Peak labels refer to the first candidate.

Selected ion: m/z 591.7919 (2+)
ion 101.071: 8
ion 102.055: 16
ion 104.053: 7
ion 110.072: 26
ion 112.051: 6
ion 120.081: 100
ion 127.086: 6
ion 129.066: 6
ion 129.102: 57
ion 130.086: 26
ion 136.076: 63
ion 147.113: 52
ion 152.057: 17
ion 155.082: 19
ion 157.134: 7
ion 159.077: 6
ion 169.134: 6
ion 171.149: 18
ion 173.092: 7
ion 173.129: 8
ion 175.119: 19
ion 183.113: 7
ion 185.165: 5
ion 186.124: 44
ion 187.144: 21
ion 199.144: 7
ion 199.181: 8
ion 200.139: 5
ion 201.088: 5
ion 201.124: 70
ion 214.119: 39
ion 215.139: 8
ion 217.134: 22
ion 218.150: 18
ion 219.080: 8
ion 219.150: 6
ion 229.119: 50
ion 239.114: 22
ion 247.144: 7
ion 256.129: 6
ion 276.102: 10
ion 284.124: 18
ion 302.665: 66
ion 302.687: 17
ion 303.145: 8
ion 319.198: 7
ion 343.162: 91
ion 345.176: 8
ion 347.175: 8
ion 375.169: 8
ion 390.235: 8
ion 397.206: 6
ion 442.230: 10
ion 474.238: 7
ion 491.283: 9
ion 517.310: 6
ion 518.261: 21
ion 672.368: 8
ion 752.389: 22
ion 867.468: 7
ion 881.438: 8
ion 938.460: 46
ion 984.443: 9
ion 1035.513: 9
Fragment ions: 102.055 [imm. E], 120.081 [imm. F], 129.102 [y1-H2O], 130.086 [y1-NH3], 147.113 [y1], 200.139 [y2-H2O], 201.124 [y2-NH3], 217.134 [a2], 218.150 [y2], 284.124 [int. PGE], 319.198 [y3], 345.176 [int. TATA], 390.235 [y4], 491.283 [y5], 518.261 [y10++], 752.389 [y7], 881.438 [y8], 938.460 [y9], 1035.513 [y10]
Proposed peptide: FPGENFTATAK (probable, 90%)
Modified residues: none; Monoisotopic mass: 1181.5717 Da; Bond coverage: 9 of 10; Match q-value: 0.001; Stretches of unproven order: N5-F6

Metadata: Peptides were generated by digestion with trypsin. Instrument: Q Exactive HF; fragmentation: HCD.